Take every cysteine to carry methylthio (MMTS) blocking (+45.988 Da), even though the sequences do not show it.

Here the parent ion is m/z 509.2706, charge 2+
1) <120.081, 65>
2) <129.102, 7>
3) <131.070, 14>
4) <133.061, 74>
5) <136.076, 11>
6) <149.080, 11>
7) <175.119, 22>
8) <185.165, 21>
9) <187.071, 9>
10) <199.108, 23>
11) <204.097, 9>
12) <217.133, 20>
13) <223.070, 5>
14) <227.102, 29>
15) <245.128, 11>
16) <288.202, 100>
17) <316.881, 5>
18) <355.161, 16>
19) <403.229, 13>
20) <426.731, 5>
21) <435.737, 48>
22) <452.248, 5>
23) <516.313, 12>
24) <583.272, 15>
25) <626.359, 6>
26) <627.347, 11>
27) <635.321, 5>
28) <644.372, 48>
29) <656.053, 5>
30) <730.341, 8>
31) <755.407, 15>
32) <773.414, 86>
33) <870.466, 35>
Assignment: FPEQLDLR
Conf.: firm
Modifications: none; Elemental formula: C46H72N12O14; Calculated monoisotopic mass: 1016.5291 Da; Precursor mass error: -2.4 ppm; Explained intensity: 76%; Bonds covered: 7 of 7; Organism: Marchantia polymorpha
Assignments: 120.081 (imm F), 175.119 (y1), 199.108 (int. PE-28), 217.133 (a2), 227.102 (int. PE), 245.128 (b2), 288.202 (y2), 355.161 (int. PEQ), 403.229 (y3), 426.731 (y7-18^2), 435.737 (y7^2), 516.313 (y4), 583.272 (int. PEQLD), 626.359 (y5-18), 627.347 (y5-17), 644.372 (y5), 730.341 (b6), 755.407 (y6-18), 773.414 (y6), 870.466 (y7)

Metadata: The origin of the sample is Marchantia polymorpha. Digestion of the proteins employed trypsin. For these measurements the instrument was Orbitrap Exploris 480 and fragmentation was done by HCD.